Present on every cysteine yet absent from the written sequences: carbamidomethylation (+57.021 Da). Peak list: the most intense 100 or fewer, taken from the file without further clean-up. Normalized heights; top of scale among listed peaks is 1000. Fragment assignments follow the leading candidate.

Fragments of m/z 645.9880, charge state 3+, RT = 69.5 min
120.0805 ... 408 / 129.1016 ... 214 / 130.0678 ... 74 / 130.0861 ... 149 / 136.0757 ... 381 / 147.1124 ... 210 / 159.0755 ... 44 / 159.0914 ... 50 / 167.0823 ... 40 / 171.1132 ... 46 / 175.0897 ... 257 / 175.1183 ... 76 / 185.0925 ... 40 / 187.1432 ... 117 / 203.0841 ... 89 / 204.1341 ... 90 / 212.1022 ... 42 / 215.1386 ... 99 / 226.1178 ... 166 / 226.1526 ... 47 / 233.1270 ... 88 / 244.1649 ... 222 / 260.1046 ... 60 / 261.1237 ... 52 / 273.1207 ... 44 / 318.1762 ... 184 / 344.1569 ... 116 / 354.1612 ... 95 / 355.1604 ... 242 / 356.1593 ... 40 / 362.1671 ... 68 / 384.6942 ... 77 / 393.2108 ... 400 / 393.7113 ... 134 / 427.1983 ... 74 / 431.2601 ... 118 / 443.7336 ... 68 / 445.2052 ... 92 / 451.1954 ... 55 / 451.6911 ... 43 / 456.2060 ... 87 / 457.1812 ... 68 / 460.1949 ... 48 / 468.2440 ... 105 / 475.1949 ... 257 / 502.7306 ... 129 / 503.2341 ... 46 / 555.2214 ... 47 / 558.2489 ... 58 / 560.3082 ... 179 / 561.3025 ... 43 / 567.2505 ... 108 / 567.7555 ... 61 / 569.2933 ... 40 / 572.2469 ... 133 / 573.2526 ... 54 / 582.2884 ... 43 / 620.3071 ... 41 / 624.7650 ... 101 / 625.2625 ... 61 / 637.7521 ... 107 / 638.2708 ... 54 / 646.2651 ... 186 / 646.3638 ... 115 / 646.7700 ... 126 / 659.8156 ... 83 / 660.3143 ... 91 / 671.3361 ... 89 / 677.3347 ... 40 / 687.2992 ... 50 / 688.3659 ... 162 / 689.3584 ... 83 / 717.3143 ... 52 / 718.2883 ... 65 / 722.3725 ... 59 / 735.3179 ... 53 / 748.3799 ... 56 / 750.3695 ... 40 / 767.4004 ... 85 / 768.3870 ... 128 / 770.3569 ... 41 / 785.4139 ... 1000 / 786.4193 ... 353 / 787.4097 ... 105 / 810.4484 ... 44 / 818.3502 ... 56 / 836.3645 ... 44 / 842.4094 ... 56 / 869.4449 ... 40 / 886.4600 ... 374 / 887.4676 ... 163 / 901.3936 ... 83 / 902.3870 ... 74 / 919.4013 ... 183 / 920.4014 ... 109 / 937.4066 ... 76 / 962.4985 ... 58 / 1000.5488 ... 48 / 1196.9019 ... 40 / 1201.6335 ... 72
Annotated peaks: 147.1124: y1 | 204.1341: y2 | 318.1762: y3 | 431.2601: y4 | 560.3082: y5 | 688.3659: y6 | 785.4139: y7 | 393.2108: y7^2+ | 886.4600: y8 | 443.7336: y8^2+ | 1201.6335: y11 | 203.0841: b2 | 260.1046: b3 | 475.1949: b5 | 572.2469: b6 | 735.3179: b7 | 836.3645: b8 | 937.4066: b9 | 129.1016: y1-18 | 130.0861: y1-17 | 671.3361: y6-17 | 767.4004: y7-18 | 768.3870: y7-17 | 384.6942: y7-17^2+ | 722.3725: y13-18^2+ | 457.1812: b5-18 | 555.2214: b6-17 | 718.2883: b7-17 | 818.3502: b8-18 | 919.4013: b9-18 | 175.0897: a2 | 159.0755: internal GT | 187.1432: internal TI-28 | 212.1022: internal NP | 215.1386: internal TI | 226.1178: internal PQ | 233.1270: internal PY-28 | 261.1237: internal PY | 273.1207: internal GTN | 344.1569: internal AGTN | 355.1604: internal PQE | 362.1671: internal PYT | 456.2060: internal TPQE | 468.2440: internal PQEI | 582.2884: internal PQEIN | 136.0757: immonium Y | 393.7113: y7^2+ isotope | 573.2526: b6 isotope | 786.4193: y7 isotope | 887.4676: y8 isotope | 920.4014: b9-18 isotope
Potential peptides:
1. MAGTNPYTTITPQEINGK - high
Formula: C83H134N22O29S
Error: +0.7 ppm
Explained intensity: 66%
Backbone bonds with an ion: 15 of 17
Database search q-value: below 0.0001
Taxon: Homo sapiens
Cleavage: one end was not made by the enzyme
Residues the ladder does not order: M1-A2, T4-N5

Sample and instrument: The biological source of the sample is Homo sapiens. Sample details: material: L-PRF conditioned medium; extract: conditioned medium, 3 kDa ultrafiltration. Protease: trypsin. For these measurements the instrument was LTQ Orbitrap Elite and fragmentation was done by HCD.